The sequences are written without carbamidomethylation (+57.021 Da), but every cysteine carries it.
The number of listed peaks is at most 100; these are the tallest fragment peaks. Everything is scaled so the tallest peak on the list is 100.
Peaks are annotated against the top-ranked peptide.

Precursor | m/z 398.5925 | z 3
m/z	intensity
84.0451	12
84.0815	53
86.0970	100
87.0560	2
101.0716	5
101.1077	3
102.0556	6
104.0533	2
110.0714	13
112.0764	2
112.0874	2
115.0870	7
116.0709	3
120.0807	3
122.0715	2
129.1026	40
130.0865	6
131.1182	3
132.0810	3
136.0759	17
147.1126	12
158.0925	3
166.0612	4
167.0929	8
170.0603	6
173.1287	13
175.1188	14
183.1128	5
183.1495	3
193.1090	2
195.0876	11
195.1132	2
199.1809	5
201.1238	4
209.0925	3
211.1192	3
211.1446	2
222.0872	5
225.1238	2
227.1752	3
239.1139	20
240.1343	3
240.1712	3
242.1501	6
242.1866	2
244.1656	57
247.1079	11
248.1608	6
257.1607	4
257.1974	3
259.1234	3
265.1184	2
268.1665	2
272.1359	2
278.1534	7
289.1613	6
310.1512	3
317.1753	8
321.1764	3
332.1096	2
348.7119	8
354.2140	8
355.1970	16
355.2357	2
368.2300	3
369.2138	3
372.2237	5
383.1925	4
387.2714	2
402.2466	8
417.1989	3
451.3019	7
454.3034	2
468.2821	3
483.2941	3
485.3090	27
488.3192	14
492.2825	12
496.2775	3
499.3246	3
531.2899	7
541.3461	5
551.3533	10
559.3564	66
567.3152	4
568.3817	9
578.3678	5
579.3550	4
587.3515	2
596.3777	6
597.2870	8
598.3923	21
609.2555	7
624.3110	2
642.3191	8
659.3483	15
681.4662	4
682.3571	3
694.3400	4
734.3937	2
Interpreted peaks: imm(L/I) 86.0970, y2 244.1656, imm(K-NH3) 84.0815, b2²⁺ 129.1026, y4 485.3090, y5 598.3923, y3-NH3 355.1970, imm(E-H2O) 84.0451, y1 147.1126, a5 568.3817, y3-H2O 354.2140, b5 596.3777, imm(E) 102.0556, y1-NH3 130.0865, b4²⁺ 242.1501, b5-H2O 578.3678, imm(Q) 101.0716, y3 372.2237, b5-NH3 579.3550, b2-NH3 240.1712, b3-H2O 368.2300, b3-NH3 369.2138, b4 483.2941, a1 101.1077, y4-NH3 468.2821, b2 257.1974, b6²⁺ 355.2357
Candidate peptides: {"KKEPLIIQPK": "99%"}
Chemical formula: C56H100N14O14
Precursor mass error: +1.1 ppm
Explained intensity: 48%
Cleavages seen: 7 of 9
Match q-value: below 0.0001
Neutral mass: 1192.756 Da
Stretches of unproven order: E3-P4

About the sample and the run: Material from Schistosoma mansoni was analysed. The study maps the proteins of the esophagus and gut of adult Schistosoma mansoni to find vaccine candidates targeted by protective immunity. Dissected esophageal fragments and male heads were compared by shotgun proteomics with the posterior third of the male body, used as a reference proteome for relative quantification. Experimental condition: material: esophageal fragment; time: adult, 45 days after mouse infection. Peptides were generated by digestion with trypsin.